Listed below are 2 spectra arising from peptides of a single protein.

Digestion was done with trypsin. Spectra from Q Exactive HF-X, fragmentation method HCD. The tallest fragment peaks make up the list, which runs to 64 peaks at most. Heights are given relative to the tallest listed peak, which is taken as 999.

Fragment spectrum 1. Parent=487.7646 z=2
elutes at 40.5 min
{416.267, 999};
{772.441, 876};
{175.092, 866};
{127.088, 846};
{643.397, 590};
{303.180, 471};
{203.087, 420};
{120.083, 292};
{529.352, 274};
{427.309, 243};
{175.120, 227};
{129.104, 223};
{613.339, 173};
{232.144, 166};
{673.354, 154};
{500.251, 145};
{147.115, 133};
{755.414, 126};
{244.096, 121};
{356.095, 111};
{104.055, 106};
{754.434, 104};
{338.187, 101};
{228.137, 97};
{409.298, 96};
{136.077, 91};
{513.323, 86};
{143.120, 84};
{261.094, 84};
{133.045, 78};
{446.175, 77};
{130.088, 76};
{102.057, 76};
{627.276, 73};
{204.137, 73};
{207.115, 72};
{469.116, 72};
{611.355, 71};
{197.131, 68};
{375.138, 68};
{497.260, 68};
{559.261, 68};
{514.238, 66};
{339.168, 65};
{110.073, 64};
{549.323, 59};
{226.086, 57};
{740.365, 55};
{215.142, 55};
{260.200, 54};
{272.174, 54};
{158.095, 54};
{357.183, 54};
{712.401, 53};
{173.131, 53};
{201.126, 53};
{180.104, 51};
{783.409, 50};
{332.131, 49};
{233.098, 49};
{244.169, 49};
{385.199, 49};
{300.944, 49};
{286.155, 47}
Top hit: AMENIIAGR
ID confidence: 99%
Interpreted peaks: 175.12 y1 | 232.14 y2 | 303.18 y3 | 416.27 y4 | 529.35 y5 | 643.40 y6 | 772.44 y7 | 203.09 b2 | 332.13 b3 | 446.18 b4 | 559.26 b5 | 158.10 y1-NH3 | 286.16 y3-NH3 | 754.43 y7-H2O | 755.41 y7-NH3 | 175.09 a2 | 226.09 int EN-H2O | 228.14 int NI | 233.10 int ME-CO | 244.10 int EN | 261.09 int ME | 339.17 int ENI-H2O | 357.18 int ENI | 375.14 int MEN | 102.06 E immonium | 104.06 M immonium

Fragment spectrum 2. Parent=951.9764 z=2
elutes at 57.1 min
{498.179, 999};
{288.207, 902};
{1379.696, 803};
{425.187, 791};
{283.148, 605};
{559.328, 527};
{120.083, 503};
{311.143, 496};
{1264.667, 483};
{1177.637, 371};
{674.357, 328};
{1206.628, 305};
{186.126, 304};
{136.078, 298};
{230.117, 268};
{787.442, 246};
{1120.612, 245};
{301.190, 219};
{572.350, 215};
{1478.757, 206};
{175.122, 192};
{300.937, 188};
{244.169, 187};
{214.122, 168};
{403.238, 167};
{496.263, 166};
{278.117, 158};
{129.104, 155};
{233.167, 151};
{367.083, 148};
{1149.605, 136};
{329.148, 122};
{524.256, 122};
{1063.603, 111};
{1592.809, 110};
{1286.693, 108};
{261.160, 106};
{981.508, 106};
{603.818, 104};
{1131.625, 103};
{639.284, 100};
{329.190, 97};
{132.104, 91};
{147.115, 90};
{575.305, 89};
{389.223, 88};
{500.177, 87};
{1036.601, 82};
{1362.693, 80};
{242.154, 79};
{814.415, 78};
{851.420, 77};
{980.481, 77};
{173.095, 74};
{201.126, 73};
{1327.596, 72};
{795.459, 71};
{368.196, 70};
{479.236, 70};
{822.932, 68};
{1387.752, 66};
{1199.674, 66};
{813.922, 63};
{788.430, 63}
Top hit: FYNVDSGGIYIDGVDIR
ID confidence: 99%
Interpreted peaks: 175.12 y1 | 288.21 y2 | 403.24 y3 | 559.33 y5 | 674.36 y6 | 787.44 y7 | 1063.60 y9 | 1120.61 y10 | 1177.64 y11 | 1264.67 y12 | 1379.70 y13 | 1478.76 y14 | 1592.81 y15 | 311.14 b2 | 425.19 b3 | 524.26 b4 | 639.28 b5 | 1327.60 b12-NH3 | 283.15 a2 | 496.26 a4 | 186.13 int NV-CO | 214.12 int NV | 278.12 int YN | 329.15 int NVD | 120.08 F immonium | 136.08 Y immonium

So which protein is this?
ABC transporter ATP-binding protein (RAK27_02125, A0AAW9JZ84, Carnobacterium maltaromaticum).

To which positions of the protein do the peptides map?
FYNVDSGGIYIDGVDIR (400-416), AMENIIAGR (529-537).

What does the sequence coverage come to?
26/590 residues (4%).